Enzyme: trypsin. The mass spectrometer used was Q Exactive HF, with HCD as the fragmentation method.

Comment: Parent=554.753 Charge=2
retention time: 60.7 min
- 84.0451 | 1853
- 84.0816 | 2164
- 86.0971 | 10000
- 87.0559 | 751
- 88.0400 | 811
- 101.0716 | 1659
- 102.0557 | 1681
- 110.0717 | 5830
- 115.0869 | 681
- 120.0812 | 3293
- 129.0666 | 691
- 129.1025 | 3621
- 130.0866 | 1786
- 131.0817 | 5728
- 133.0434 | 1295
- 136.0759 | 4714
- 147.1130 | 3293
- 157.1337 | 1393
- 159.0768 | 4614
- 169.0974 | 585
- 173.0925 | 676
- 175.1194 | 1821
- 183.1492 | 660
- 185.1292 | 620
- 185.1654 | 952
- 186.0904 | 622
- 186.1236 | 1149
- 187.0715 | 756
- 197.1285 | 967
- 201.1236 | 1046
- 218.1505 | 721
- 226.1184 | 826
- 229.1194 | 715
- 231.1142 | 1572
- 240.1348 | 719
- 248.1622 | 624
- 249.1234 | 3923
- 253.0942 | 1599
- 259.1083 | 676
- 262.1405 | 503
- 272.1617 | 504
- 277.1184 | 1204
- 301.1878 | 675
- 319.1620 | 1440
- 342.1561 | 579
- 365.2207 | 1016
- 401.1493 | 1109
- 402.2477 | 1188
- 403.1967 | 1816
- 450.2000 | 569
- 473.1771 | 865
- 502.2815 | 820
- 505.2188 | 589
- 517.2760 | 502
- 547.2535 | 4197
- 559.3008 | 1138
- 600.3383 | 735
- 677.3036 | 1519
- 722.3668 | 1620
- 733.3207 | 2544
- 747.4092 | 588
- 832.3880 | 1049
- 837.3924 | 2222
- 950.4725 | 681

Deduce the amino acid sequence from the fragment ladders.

Charge 2+ and m/z 554.753 put the neutral mass of the precursor at 1107.491 Da.

Series: y; read from: C-terminus; start: water plus a proton (19.018):
y1 147.1130: +128.0952 = K
y2 262.1405: +115.0275 = D
y3 319.1620: +57.0215 = G
y4 450.2000: +131.0380 = M
y5 547.2535: +97.0535 = P
y(n) 733.3207: +186.0672 = perhaps W, or A + D, or E + G (order unknown)
y(n) 832.3880: +99.0673 = V
Beyond the last y ion, up to the whole peptide (MH+): 276.11 = perhaps E + F (order unknown)

Partial sequence: [gap 276.11]V[gap 186.0672]PMGDK.

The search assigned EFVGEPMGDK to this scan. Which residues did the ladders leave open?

The gap of 276.11 is EF, calculated 276.111.
The gap of 186.0672 is GE, calculated 186.064.
Its calculated mass is 1107.491 Da, and the precursor gives 1107.491.

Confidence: very high, 99%
Annotation:
- E-H2O immonium, 84.05
- K-NH3 immonium, 84.08
- D immonium, 88.04
- a1, 102.06
- F immonium, 120.08
- y1-H2O, 129.10
- y1-NH3, 130.09
- y1, 147.11
- a2, 249.12
- b2-H2O, 259.11
- y2, 262.14
- b2, 277.12
- y3, 319.16
- PMGD internal, 401.15
- y4, 450.20
- y5, 547.25
- y7, 733.32
- y8, 832.39
Likely co-fragmented peptide: SALDYGHFAK/2 at m/z 554.78, with b2 159.08, y2 218.15, b3 272.16, y3 365.22, y4 502.28, y5 559.30, y6 722.37, y7 837.39, y8 950.47